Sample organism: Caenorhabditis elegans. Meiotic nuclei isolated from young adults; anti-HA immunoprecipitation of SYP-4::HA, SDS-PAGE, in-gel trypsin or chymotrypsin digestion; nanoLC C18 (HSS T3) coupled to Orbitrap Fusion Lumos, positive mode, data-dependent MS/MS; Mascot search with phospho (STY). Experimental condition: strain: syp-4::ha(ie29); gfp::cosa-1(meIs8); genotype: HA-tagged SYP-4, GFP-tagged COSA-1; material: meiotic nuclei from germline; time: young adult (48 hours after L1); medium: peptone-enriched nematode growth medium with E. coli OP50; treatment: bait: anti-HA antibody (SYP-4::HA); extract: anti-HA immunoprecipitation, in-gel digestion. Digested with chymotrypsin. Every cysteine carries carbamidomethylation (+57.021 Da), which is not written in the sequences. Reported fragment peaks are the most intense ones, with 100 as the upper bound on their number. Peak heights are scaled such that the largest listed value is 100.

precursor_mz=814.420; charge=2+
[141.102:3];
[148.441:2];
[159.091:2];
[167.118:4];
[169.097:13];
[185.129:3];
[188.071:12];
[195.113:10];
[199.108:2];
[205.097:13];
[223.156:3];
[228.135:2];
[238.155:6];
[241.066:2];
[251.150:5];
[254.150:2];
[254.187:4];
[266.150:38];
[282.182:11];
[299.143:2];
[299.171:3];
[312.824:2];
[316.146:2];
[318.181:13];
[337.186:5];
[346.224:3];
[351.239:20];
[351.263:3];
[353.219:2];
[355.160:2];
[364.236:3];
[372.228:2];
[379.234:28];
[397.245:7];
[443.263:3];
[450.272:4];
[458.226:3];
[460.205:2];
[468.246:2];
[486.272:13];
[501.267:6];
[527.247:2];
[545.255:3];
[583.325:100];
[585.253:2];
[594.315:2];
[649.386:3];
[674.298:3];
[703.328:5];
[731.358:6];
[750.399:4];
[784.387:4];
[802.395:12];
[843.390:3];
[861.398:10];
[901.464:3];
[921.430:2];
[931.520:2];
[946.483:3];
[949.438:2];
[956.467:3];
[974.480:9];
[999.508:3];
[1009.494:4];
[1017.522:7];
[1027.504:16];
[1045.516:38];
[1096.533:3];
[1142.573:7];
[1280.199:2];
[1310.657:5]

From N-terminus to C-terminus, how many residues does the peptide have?
It contains 16 residues.

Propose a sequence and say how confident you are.
SGVKESDTGLAPPALW
Confidence in the match: 0.99
Runners-up: -

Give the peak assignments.
int(AP-CO) (141.102); W immonium (159.091); int(PP-CO) (167.118); int(AP) (169.097); int(LA) (185.129); int(PP) (195.113); y(1) (205.097); int(APP) (266.150); int(LAP) (282.182); y(2) (318.181); int(APPA) (337.186); b(4) (372.228); int(LAPP) (379.234); int(KESD) (460.205); y(4) (486.272); b(5) (501.267); y(5) (583.325); b(7) (703.328); b(9)-H2O (843.390); b(9) (861.398); a(10) (946.483); b(10)-H2O (956.467); b(10) (974.480); a(11) (1017.522); b(11)-H2O (1027.504); b(11) (1045.516); b(12) (1142.573); b(14) (1310.657)

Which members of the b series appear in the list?
b4, b5, b7, b9, b10, b11, b12 and b14.